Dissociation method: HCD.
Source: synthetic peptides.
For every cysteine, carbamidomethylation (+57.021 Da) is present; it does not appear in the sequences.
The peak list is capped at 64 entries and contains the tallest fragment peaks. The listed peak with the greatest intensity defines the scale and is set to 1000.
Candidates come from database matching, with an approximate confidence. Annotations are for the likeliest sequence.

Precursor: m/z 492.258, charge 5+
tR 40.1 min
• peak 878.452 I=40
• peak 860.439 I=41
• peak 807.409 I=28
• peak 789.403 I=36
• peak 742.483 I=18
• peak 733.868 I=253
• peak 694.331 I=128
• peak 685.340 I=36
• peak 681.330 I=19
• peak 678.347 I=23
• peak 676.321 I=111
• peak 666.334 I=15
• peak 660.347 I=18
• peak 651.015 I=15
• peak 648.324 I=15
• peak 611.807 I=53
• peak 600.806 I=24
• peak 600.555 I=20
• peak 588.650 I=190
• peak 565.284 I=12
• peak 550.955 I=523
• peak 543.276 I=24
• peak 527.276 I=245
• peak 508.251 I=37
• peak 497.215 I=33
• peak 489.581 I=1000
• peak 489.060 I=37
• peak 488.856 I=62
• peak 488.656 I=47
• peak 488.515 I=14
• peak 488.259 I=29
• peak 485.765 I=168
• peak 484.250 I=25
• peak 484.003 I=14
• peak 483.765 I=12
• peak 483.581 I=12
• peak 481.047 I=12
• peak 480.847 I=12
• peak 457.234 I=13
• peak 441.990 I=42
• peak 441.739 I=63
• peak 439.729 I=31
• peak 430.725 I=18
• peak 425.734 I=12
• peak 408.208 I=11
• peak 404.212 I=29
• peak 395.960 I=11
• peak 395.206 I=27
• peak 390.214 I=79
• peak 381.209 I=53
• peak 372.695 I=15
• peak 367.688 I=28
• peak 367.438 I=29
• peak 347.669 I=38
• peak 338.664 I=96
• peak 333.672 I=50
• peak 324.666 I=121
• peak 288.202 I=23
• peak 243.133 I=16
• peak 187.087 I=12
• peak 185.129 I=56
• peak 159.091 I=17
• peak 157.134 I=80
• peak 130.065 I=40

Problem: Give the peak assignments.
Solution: 288.20 y2; 485.77 y7(2+); 543.28 y8(2+); 611.81 y9(2+); 408.21 y9(3+); 685.34 y10(2+); 457.23 y10(3+); 733.87 y11(2+); 489.58 y11(3+); 527.28 y12(3+); 550.96 y13(3+); 588.65 y14(3+); 243.13 b2; 508.25 b5; 694.33 b6; 347.67 b6(2+); 807.41 b7; 404.21 b7(2+); 878.45 b8; 439.73 b8(2+); 676.32 b6-H2O; 338.66 b6-H2O(2+); 789.40 b7-H2O; 395.21 b7-H2O(2+); 860.44 b8-H2O; 430.73 b8-H2O(2+); 666.33 a6; 488.66 parent-H2O(5+); 488.86 parent-NH3(5+); 157.13 int. LA-CO; 185.13 int. LA; 497.22 int. PFHD; 159.09 imm. W; 489.06 parent-NH3(5+) 13C

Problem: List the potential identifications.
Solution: ELHGAWLALPFHDPYRHELR
Confidence in the match: 0.99

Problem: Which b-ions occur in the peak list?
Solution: b2, b5, b6, b7 and b8.